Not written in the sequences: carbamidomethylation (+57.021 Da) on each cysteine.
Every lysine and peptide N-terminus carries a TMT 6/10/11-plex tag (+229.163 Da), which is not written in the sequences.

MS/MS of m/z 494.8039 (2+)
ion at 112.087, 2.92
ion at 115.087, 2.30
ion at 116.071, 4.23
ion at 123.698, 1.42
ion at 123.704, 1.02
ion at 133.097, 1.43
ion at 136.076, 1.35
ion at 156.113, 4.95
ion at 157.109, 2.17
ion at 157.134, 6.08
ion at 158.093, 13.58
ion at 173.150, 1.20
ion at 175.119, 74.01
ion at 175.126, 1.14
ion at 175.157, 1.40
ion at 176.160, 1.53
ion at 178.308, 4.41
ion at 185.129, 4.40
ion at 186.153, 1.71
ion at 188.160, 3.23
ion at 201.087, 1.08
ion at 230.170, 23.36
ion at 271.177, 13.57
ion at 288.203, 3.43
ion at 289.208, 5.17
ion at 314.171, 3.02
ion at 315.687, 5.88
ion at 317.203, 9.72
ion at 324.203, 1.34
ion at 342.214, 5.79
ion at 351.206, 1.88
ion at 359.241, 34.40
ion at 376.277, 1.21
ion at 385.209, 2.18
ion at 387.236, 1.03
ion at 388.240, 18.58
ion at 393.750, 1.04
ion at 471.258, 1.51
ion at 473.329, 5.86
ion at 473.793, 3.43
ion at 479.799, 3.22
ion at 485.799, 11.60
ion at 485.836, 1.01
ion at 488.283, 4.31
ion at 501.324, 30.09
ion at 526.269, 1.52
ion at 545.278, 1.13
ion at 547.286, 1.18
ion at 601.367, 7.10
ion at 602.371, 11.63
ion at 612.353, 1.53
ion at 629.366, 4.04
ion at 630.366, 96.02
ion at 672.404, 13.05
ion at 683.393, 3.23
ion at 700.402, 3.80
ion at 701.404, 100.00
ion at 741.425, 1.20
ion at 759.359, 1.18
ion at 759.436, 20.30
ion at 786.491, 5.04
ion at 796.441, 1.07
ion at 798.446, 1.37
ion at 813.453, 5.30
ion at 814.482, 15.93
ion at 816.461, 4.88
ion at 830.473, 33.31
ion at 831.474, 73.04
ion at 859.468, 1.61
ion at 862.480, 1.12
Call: SALEALR - 50%; alternatively SALEAIR - 50%
Assigned peaks (top candidate): 112.09 [Imm-R-NH3], 157.11 [y1-H2O+], 157.13 [AL-CO internal], 158.09 [y1-NH3+], 175.12 [y1+], 185.13 [AL internal], 201.09 [EA internal], 230.17 [intact tag], 271.18 [y2-NH3+], 288.20 [y2+], 289.21 [a1+], 314.17 [ALE internal], 317.20 [b1+], 342.21 [y3-NH3+], 359.24 [y3+], 385.21 [ALEA internal], 388.24 [b2+], 471.26 [y4-NH3+], 473.33 [a3+], 485.80 [p-H2O++], 488.28 [y4+], 501.32 [b3+], 601.37 [y5+], 602.37 [a4+], 612.35 [b4-H2O+], 630.37 [b4+], 672.40 [y6+], 683.39 [b5-H2O+], 701.40 [b5+], 786.49 [a6+], 814.48 [b6+]

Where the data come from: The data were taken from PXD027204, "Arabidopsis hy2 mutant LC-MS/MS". Material from Arabidopsis thaliana was analysed. Conditions of this sample: strain: Col-4; material: seedlings; genotype: wild type; medium: half-strength Murashige and Skoog, 1% sucrose, agar; fraction: 5. Proteins were subjected to digestion with trypsin. Recorded with HCD fragmentation (instrument: Orbitrap Fusion Lumos).